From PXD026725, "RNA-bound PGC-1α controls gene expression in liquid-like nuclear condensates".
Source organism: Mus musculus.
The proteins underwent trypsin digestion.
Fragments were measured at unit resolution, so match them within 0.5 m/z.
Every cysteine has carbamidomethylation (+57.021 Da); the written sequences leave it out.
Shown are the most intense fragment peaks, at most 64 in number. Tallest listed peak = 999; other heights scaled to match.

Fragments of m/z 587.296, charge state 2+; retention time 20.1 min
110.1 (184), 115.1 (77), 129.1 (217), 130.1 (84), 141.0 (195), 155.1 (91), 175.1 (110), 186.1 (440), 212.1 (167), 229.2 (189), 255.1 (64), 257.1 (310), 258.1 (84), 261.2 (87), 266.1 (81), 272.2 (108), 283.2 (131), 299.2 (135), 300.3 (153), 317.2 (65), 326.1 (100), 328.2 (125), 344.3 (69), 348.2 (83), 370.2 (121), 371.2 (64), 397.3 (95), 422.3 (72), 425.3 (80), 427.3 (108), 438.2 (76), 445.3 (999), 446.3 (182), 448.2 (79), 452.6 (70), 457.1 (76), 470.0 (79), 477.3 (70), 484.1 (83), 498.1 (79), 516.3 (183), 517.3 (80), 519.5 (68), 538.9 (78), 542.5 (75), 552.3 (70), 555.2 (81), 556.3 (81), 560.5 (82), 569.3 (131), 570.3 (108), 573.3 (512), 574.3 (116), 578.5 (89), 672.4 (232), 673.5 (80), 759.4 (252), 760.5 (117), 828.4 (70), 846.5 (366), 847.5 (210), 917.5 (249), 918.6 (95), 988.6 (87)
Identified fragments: 261.2 y3 +GGK, 348.2 y4 +S, 445.3 y5 +P, 516.3 y6 +A, 573.3 y7 +G, 672.4 y8 +V, 759.4 y9 +S, 846.5 y10 +S, 917.5 y11 +A, 988.6 y12 +A, 115.1 b2 +GG, 186.1 b3 +A, 257.1 b4 +A, 328.2 b5 +A, 129.1 y1-H2O, 828.4 y10-H2O, 229.2 a4, 300.3 a5, 578.5 prec-H2O^2+, 446.3 y5 13C, 517.3 y6 13C, 574.3 y7 13C, 673.5 y8 13C, 760.5 y9 13C, 847.5 y10 13C, 918.6 y11 13C
Peptide call: GGAAASSVGAPSGGK, 99%
Molecular formula: C47H80N16O19 | Calculated monoisotopic mass: 1172.5786 Da | Explained intensity: 61% | Bonds covered: 11 of 14 | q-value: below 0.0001 | Protein match: Atrophin-1 (Atn1, O35126) | Residues: 239-253 | Organism: Mus musculus | Measured neutral mass: 1172.577 Da